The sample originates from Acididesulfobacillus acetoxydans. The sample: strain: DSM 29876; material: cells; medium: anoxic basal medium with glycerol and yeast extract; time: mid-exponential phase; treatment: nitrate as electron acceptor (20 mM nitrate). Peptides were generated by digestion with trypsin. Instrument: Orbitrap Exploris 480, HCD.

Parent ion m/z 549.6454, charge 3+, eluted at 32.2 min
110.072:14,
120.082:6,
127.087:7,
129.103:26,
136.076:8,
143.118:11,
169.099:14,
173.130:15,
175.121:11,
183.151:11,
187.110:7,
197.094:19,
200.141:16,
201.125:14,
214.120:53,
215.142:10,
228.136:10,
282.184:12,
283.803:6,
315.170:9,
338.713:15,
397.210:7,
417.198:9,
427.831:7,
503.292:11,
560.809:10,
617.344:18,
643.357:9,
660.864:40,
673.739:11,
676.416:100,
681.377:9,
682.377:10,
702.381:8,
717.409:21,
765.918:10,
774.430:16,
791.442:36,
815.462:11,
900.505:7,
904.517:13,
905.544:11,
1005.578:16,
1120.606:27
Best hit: VNISLDTLDPLRYK - 99%
Formula: C74H123N19O23 | Monoisotopic mass: 1645.9039 Da | Matched intensity: 72% | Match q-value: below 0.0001 | Protein match: GTP 3',8-cyclase (moaA, A0A8S0X4F2) | Location: 115-128 | Protein's organism: Acididesulfobacillus acetoxydans | Neutral mass: 1645.914 Da
Interpreted peaks:
| m/z | ion |
|---|---|
| 129.10 | y1-H2O |
| 136.08 | immonium Y |
| 173.13 | IS-CO internal |
| 197.09 | b2-NH3 |
| 200.14 | NI-CO internal |
| 201.13 | IS internal |
| 214.12 | b2 |
| 215.14 | TL internal |
| 228.14 | NI internal |
| 315.17 | NIS internal |
| 338.71 | y5++ |
| 397.21 | b4-NH3 |
| 417.20 | SLDT internal |
| 503.29 | y8++ |
| 560.81 | y9++ |
| 617.34 | y10++ |
| 660.86 | y11++ |
| 676.42 | y5 |
| 717.41 | y12++ |
| 765.92 | y13-NH3++ |
| 774.43 | y13++ |
| 791.44 | y6 |
| 1005.58 | y8 |
| 1120.61 | y9 |